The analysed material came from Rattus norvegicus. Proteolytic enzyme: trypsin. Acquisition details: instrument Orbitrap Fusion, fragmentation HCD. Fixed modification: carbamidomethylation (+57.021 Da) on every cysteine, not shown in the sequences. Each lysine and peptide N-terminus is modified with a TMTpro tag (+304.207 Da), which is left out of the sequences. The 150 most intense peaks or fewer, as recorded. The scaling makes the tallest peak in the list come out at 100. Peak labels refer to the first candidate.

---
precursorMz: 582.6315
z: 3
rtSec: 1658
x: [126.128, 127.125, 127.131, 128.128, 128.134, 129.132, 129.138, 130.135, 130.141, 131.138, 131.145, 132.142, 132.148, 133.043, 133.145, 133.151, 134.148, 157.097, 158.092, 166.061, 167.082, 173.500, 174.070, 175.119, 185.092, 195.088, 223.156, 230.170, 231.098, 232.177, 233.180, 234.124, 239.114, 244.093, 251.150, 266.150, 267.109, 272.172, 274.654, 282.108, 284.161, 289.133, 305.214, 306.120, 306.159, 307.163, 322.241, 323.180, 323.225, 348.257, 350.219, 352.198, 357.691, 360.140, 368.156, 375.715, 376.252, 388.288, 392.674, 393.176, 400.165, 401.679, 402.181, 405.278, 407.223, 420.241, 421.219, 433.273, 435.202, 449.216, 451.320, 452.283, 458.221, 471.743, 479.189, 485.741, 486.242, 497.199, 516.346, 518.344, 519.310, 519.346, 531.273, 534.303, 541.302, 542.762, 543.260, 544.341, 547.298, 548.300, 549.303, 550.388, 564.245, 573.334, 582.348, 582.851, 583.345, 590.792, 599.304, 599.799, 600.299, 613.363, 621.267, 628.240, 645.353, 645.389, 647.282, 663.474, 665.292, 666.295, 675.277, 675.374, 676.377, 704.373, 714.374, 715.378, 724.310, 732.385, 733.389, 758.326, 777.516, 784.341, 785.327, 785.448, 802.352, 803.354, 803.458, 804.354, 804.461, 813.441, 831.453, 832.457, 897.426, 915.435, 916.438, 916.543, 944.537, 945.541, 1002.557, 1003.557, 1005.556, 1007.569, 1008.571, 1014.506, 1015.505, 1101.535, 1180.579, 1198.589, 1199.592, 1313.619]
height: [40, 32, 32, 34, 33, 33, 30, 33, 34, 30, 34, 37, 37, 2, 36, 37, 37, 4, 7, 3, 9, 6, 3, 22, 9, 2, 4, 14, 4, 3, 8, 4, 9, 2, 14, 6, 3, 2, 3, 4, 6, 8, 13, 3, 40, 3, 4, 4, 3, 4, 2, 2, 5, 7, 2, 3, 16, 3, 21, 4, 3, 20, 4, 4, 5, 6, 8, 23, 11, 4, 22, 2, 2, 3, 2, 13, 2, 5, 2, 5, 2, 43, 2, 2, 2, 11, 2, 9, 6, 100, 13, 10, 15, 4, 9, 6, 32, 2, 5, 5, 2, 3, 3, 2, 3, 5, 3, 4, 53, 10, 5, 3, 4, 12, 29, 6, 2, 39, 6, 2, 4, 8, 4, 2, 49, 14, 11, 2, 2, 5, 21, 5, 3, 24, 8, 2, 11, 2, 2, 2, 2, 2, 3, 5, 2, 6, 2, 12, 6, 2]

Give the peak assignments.
175.119: y1
306.159: y2
435.202: y3
564.245: y4
665.292: y5
802.352: y6
401.679: y6(2+)
915.435: y7
458.221: y7(2+)
1014.506: y8
1101.535: y9
1198.589: y10
599.799: y10(2+)
1313.619: y11
433.273: b1
548.300: b2
645.353: b3
732.385: b4
831.453: b5
944.537: b6
541.302: b7(2+)
158.092: y1-NH3
289.133: y2-NH3
647.282: y5-H2O
784.341: y6-H2O
785.327: y6-NH3
392.674: y6-H2O(2+)
897.426: y7-H2O
449.216: y7-H2O(2+)
542.762: y9-NH3(2+)
1180.579: y10-H2O
590.792: y10-H2O(2+)
531.273: b2-NH3
714.374: b4-H2O
813.441: b5-H2O
405.278: a1
803.458: a5
916.543: a6
157.097: PS-CO internal
167.082: PS-H2O internal
185.092: PS internal
223.156: LH-CO internal
231.098: TE internal
239.114: HT internal
251.150: LH internal
266.150: PSV-H2O internal
284.161: PSV internal
350.219: VLH internal
352.198: LHT internal
360.140: TEE internal
368.156: HTE internal
497.199: HTEE internal
534.303: PSVLH internal
305.214: tag ion
126.128: tag reporter
127.125: tag reporter
127.131: tag reporter
128.128: tag reporter
128.134: tag reporter
129.132: tag reporter
129.138: tag reporter
130.135: tag reporter
130.141: tag reporter
131.138: tag reporter
131.145: tag reporter
132.142: tag reporter
132.148: tag reporter
133.145: tag reporter
133.151: tag reporter
134.148: tag reporter
307.163: y2 M+1
393.176: y6-H2O(2+) M+1
402.181: y6(2+) M+1
543.260: y9-NH3(2+) M+1
549.303: b2 M+1
600.299: y10(2+) M+1
666.295: y5 M+1
715.378: b4-H2O M+1
733.389: b4 M+1
803.354: y6 M+1
804.354: y6 M+2
804.461: a5 M+1
832.457: b5 M+1
916.438: y7 M+1
945.541: b6 M+1
1015.505: y8 M+1
1199.592: y10 M+1

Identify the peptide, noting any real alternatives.
  QDPSVLHTEEMR (99%)

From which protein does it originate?
Hsc70-interacting protein (St13, P50503), residues 18 to 29 (shared; other genes: 1).

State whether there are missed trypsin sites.
Zero missed sites.